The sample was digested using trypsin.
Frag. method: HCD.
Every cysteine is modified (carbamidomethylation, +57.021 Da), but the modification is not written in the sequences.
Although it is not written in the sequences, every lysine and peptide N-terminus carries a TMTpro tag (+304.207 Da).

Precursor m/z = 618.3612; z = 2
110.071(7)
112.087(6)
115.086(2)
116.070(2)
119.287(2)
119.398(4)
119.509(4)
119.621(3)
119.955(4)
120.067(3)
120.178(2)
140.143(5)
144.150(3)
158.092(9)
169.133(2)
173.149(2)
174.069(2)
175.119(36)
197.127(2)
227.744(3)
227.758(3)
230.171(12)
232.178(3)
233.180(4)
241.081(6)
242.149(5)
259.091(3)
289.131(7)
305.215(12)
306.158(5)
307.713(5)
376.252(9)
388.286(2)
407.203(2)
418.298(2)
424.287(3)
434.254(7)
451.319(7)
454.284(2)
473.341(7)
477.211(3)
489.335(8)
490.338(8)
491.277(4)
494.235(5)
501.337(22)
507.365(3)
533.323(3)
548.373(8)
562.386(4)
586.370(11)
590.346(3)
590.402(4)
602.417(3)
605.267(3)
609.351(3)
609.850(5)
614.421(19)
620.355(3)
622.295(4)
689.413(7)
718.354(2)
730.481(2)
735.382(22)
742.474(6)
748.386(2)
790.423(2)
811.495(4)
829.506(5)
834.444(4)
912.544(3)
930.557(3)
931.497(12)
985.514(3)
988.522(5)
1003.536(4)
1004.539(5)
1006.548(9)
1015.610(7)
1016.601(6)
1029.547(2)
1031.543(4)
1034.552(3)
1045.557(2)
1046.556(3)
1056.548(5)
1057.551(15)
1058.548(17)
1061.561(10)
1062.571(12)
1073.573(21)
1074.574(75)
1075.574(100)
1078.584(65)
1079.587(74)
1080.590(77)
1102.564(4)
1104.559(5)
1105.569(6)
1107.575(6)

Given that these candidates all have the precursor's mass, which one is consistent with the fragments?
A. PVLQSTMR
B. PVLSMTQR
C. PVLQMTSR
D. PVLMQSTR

Option: A; peptide: PVLQSTMR. Matched b and y ions: 12 for A, 6 for B, 8 for C and 6 for D.

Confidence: 0.99
Explained peaks:
y1+	175.12
y2+	306.16
y3+	407.20
y4+	494.24
y5+	622.30
y6+	735.38
y7+	834.44
b2+	501.34
b3+	614.42
b4+	742.47
b5+	829.51
b6+	930.56
y1-NH3+	158.09
y2-NH3+	289.13
y4-NH3+	477.21
y5-NH3+	605.27
y6-NH3+	718.35
b5-H2O+	811.50
b6-H2O+	912.54
a2+	473.34
precursor-H2O++	609.35
precursor-NH3++	609.85
R-NH3 immonium	112.09
intact tag	305.22